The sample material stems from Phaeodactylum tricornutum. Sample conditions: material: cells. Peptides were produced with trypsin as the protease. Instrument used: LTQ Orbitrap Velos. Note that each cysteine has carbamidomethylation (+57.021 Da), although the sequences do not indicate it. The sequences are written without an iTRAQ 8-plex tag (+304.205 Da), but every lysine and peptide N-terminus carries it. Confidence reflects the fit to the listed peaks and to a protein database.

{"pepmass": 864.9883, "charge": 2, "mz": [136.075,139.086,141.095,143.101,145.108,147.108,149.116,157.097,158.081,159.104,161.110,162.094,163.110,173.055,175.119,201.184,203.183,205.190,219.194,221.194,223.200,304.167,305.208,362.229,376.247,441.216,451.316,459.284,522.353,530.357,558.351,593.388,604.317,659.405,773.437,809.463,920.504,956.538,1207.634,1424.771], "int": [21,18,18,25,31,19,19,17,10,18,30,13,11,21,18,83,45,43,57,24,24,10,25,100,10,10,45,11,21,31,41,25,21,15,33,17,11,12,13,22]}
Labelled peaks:
- b1, 362.23
- y1, 451.32
- b2, 459.28
- y2, 522.35
- a3, 530.36
- b3, 558.35
- y3, 593.39
- b4, 659.41
- b5, 773.44
- y5, 809.46
- b6, 920.50
- y6, 956.54
- b9, 1207.63
Best candidate: GPVTNFSEAAK
Confidence in the match: high, 99%
PTMs: only the fixed ones
Molecular formula: C63[13C]14H125N19[15N]2O23
Theoretical neutral mass: 1727.9668 Da
Cleavages seen: 9 of 10
Measured neutral mass: 1727.962 Da
Residues whose order the peaks leave open: S7-E8